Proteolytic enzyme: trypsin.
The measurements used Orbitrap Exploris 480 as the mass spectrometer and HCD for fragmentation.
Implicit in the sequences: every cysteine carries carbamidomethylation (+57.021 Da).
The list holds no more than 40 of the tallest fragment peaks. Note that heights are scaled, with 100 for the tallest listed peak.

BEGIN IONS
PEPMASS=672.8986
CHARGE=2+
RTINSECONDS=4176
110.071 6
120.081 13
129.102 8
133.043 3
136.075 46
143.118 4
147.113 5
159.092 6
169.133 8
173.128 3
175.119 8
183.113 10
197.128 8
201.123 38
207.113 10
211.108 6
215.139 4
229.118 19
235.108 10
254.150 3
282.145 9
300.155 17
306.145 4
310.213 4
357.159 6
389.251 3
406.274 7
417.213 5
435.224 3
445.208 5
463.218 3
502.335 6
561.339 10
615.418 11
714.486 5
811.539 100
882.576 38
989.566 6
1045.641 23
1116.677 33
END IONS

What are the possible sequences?
#1 EVAYAPVILTLR | 99%

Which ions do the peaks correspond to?
imm(Y) 136.08, internal PV-CO 169.13, y(1) 175.12, internal PV 197.13, a(2) 201.12, internal AY-CO 207.11, b(2)-H2O 211.11, internal LT 215.14, b(2) 229.12, internal AY 235.11, b(3)-H2O 282.15, b(3) 300.16, internal AYA 306.15, internal PVI 310.21, y(3) 389.25, y(7)++ 406.27, a(4) 435.22, b(4)-H2O 445.21, b(4) 463.22, y(4) 502.34, y(5) 615.42, y(6) 714.49, y(7) 811.54, y(8) 882.58, y(9) 1045.64, y(10) 1116.68

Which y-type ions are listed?
y1, y3, y4, y5, y6, y7, y8, y9 and y10.

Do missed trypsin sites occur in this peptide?
Count: 0.